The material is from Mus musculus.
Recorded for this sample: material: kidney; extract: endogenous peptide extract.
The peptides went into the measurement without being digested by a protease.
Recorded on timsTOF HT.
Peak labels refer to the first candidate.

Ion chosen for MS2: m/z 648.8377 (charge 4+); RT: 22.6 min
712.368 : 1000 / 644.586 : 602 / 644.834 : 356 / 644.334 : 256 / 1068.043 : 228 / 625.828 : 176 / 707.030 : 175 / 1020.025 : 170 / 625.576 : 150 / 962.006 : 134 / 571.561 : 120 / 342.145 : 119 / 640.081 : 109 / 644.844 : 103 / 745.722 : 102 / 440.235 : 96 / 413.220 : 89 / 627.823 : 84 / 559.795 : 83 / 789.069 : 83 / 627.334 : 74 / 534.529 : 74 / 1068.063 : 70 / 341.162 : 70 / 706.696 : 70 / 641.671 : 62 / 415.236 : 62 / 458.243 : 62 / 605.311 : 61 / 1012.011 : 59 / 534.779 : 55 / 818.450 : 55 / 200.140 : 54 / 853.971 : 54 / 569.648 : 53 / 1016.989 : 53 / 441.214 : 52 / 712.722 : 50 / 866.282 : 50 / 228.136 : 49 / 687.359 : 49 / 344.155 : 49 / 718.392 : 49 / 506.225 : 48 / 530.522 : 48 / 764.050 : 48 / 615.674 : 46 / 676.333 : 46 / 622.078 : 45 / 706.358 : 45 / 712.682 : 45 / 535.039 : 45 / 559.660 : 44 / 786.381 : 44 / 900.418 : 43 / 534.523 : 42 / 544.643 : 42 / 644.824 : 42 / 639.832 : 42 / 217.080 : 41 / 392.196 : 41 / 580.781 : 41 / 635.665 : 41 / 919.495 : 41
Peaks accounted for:
676.333  y6
900.418  y8 +SH
818.450  y14^2
853.971  y15^2 +A
569.648  y15^3
962.006  y17^2 +SE
641.671  y17^3
1068.043  y19^2 +PD
712.368  y19^3
789.069  y21^3 +MV
228.136  b2 +QV
458.243  b4 +MV
506.225  y9-NH3^2
341.162  b3-H2O
342.145  b3-NH3
440.235  b4-H2O
441.214  b4-NH3
200.140  a2
644.334  p-H2O^4
644.586  p-NH3^4
217.080  internal SE
644.834  p-NH3^4+i
Proposed sequence: QVMVPDSEALRIPKQSHRIDTDG (prob. 90%)
Mods: none; Molecular formula: C109H182N34O37S; Monoisotopic mass: 2591.3126 Da; Precursor error: +3.5 ppm; Explained intensity: 55%; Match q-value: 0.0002; Protein match: DnaJ homolog subfamily C member 11 (Dnajc11, Q5U458); Residues: 537-559; Measured neutral mass: 2591.322 Da